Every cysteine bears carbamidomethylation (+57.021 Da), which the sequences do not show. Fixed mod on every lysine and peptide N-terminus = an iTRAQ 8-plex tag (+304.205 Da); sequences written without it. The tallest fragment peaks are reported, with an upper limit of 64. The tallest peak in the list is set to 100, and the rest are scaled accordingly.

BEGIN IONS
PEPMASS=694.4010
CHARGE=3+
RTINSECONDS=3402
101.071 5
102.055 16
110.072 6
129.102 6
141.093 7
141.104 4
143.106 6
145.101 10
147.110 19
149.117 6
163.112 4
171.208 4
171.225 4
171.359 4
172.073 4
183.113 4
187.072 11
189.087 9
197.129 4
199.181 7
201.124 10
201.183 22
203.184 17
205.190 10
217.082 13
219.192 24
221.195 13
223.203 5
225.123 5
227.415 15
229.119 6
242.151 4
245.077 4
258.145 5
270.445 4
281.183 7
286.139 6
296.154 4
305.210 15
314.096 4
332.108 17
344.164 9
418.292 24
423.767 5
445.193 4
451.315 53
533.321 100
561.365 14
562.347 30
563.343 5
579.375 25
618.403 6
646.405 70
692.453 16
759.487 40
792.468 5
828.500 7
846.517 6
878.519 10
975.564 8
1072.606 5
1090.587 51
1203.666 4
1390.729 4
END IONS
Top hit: LDIISEDIGELQK
Chance of being right: 99%
Other contenders: none
Molecular formula: C78[13C]14H157N21[15N]2O30 | Calculated monoisotopic mass: 2080.1877 Da | Precursor mass error: -3.1 ppm | Cleavages seen: 11 of 12 | Measured neutral mass: 2080.181 Da
Matched peaks:
533.32  b2+
646.41  b3+
451.32  y1+
1090.59  b7+
759.49  b4+
562.35  y2-NH3+
579.38  y2+
418.29  b1+
332.11  internal SED
692.45  y3+
102.06  Imm-E
305.21  tag ion
561.37  y2-H2O+
217.08  internal SE
187.07  internal GE
878.52  y5+
201.12  internal IS
189.09  internal SE-CO
975.56  b6+
828.50  b5-H2O+
846.52  b5+
286.14  internal DIG
229.12  internal DI
618.40  a3+
101.07  Imm-Q
1203.67  b8+
245.08  internal ED
445.19  internal ISED
314.10  internal SED-H2O
183.11  internal IS-H2O

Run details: In terms of species, the sample is from Capra hircus. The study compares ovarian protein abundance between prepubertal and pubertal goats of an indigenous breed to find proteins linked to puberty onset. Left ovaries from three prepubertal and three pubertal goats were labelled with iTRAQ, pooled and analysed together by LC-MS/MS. Sample conditions: strain: Anhui white goat; material: ovary; itraq mix: prepubertal and pubertal ovaries. Protein cleavage by trypsin. The peptides were measured on Q Exactive HF.